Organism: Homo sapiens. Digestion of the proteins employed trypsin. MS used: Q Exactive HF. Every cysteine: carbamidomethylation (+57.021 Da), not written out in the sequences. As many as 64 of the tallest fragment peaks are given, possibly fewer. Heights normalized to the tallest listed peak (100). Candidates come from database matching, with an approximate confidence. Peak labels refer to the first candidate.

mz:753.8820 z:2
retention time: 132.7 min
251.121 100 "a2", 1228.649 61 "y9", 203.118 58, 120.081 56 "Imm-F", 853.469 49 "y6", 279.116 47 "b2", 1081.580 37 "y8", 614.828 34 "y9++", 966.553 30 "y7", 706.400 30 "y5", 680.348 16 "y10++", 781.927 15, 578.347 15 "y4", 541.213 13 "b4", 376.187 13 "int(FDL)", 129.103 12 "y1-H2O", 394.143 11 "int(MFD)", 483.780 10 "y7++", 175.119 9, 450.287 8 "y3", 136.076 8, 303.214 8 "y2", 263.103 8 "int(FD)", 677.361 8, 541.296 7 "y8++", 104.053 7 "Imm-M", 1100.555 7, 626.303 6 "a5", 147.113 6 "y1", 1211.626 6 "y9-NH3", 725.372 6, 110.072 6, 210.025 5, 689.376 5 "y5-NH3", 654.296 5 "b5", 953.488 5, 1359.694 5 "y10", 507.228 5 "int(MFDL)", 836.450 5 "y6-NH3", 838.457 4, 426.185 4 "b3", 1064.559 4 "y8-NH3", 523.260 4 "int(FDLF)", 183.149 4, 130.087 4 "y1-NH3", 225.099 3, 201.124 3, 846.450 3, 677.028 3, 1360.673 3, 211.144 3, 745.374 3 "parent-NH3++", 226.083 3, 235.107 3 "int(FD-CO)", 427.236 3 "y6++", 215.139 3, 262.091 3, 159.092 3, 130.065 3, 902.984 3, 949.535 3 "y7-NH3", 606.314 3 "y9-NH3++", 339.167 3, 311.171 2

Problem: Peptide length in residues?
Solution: It has 11 residues.

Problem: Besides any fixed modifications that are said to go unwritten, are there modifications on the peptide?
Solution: No, nothing to report.

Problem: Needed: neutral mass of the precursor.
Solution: That works out to 1505.749 Da: (m/z − 1.00728) × 2.

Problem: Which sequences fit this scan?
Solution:
- FMFDLFQQFRK 99%